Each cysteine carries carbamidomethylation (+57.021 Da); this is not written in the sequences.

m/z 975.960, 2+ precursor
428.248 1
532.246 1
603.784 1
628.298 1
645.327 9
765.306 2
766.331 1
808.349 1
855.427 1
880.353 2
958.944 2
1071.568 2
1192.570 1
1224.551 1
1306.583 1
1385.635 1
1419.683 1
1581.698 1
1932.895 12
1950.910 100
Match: LQQELDDLVVDLDNQR and a calcium ion in place of two protons (+37.947 Da), position not fixed by the fragments
ID confidence: possible, 40%
Fragment matches:
  532.25 y4
  645.33 y5
  1071.57 y9
  1224.55 y10
  1581.70 y13
  880.35 b7
  1306.58 b11
  1419.68 b12
  628.30 y5-NH3
  603.78 y10-H2O^2+
  1950.91 precursor

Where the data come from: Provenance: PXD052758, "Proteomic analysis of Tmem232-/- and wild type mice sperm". Material from Mus musculus was analysed. Sample conditions: material: sperm from caudal epididymis; time: 8 weeks old; multiplexed genotypes: Tmem232 knockout and wild type. Enzymatic digestion was performed using trypsin. The spectra were recorded on timsTOF Pro. The software merged each recognised isotope cluster into one peak at charge 1.